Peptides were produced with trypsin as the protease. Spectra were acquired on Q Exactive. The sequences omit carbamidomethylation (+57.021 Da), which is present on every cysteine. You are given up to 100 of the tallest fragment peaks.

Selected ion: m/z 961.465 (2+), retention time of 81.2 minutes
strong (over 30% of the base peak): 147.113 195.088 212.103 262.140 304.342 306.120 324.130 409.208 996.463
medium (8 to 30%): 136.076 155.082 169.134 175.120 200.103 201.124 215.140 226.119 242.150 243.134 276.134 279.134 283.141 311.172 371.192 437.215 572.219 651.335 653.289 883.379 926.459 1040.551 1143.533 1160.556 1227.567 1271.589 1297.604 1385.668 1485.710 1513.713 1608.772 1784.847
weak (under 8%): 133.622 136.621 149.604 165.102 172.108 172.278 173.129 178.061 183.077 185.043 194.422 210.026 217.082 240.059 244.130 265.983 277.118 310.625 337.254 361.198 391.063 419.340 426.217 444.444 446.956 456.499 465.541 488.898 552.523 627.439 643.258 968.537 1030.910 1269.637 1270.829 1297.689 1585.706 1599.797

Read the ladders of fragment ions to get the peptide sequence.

With a charge of 2+, the precursor at m/z 961.465 amounts to 1920.915 Da as a neutral molecule.

y-ion ladder, read starting at the C-terminus, from H2O plus a proton (19.018):
y1 147.113: +128.095 = K
y2 262.140: +115.027 = D
y3 409.208: +147.068 = F
y5 651.335: +242.127 = a gap, perhaps E + L/I, or K + N
y7 926.459: +275.124 = a gap, perhaps F + Q, or K + M(+15.99)
y? 1269.637: +343.178 = an unread stretch
y? 1485.710: +216.073 = a gap, perhaps D + T, or E + S
y? 1784.847: +299.137 = an unread stretch
The gap from the last y ion to the whole peptide (MH+) is 137.08, which corresponds to H

b ions, from the N-terminus, starting at a proton (1.007):
b2 195.088: +194.081 = a gap, perhaps G + H
b3 324.130: +129.042 = E
b4 437.215: +113.085 = L/I
b6 653.289: +216.074 = a gap, perhaps D + T, or E + S
b8 883.379: +230.090 = a gap, perhaps E + T, or M + V
b9 996.463: +113.084 = L/I
b10 1143.533: +147.070 = F
b11 1271.589: +128.056 = Q
b13 1513.713: +242.124 = a gap, perhaps E + L/I, or K + N
Subtracting water and the last b ion from MH+: 390.20 = an unread stretch

From b 195.088, y 1784.847 and the neutral mass: 57.00 = G

Partial sequence: HGEL(216.074 Da)(230.090 Da)LFQ(242.124 Da)FDK. Each L may be isoleucine.

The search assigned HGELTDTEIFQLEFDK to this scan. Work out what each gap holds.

216.074 Da is TD, whose residues add up to 216.075.
230.090 Da is TE, whose residues add up to 230.090.
242.124 Da is LE, whose residues add up to 242.127.
Its calculated mass is 1920.911 Da, and the precursor gives 1920.915.

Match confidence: 99%
Matched peaks: 147.113 y(1); 262.140 y(2); 409.208 y(3); 651.335 y(5); 926.459 y(7); 1269.637 y(10); 1485.710 y(12); 1784.847 y(15); 195.088 b(2); 324.130 b(3); 437.215 b(4); 653.289 b(6); 883.379 b(8); 996.463 b(9); 1143.533 b(10); 1271.589 b(11); 1513.713 b(13); 244.130 y(2)-18; 306.120 b(3)-18; 215.140 internal LT; 217.082 internal TD; 242.150 internal QL; 243.134 internal EL; 276.134 internal FQ; 277.118 internal EF; 371.192 internal QLE